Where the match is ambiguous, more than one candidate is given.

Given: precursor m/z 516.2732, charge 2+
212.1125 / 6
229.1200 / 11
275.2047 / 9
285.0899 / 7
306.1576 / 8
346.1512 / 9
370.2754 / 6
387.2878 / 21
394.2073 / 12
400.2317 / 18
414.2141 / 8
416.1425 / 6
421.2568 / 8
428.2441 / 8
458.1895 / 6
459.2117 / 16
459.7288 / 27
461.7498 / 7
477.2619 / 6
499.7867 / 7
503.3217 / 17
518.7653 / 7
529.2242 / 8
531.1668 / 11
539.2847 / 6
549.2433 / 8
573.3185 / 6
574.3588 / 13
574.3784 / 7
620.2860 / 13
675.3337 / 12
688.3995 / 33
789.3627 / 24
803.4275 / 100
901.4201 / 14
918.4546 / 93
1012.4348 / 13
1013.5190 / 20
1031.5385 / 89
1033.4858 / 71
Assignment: LDN(deam)NADLKK
Confidence: 0.90
Could also be: LDNN(deam)ADLKK, probability 0.10
These differ only in where the modification sits.
Modified residues: deamidation on N3; Calculated monoisotopic mass: 1030.5295 Da; Mass error: +2.3 ppm; Matched intensity: 55%; Bonds covered: 6 of 8; Taxon: Brucella abortus; Neutral mass: 1030.532 Da; Order taken from the database: D6-L7
Peak annotations under the best match: 803.4275 -> y7; 918.4546 -> y8; 1031.5385 -> precursor; 688.3995 -> y6; 459.7288 -> y8^2; 503.3217 -> y4; 901.4201 -> y8-NH3; 574.3588 -> y5; 229.1200 -> b2; 275.2047 -> y2; 529.2242 -> b5; 458.1895 -> b4; 416.1425 -> int DN(deam)NA

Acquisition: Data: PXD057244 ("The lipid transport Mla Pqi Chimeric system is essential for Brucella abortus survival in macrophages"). Sample species: Brucella abortus. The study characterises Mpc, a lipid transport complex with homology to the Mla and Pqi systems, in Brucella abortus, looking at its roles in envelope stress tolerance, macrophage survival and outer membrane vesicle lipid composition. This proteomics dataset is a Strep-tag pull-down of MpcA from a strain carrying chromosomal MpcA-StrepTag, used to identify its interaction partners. Proteolysis: trypsin. Instrument for these spectra: timsTOF Pro.